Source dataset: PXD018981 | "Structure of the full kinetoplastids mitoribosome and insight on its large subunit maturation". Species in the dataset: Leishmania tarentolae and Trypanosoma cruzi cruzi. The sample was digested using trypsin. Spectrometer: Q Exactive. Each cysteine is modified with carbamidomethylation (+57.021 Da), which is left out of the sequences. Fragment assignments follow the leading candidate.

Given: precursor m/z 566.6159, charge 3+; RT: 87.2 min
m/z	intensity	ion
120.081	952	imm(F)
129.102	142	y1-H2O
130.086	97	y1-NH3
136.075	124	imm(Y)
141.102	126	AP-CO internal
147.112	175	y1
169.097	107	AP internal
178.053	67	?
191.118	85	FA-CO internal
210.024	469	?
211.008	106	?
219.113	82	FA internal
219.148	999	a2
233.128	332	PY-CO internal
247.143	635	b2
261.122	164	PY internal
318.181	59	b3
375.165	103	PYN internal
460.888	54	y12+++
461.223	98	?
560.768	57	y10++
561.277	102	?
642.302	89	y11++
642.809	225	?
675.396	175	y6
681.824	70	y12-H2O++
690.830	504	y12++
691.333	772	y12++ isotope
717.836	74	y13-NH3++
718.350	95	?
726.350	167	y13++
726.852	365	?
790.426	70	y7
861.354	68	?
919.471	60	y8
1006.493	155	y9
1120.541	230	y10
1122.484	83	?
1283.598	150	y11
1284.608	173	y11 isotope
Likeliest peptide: VFAPYNSEDARGMIK
How sure: 99%
Chemical formula: C75H116N20O23S
Monoisotopic mass: 1696.8243 Da
Precursor error: +0.9 ppm
Intensity explained: 81%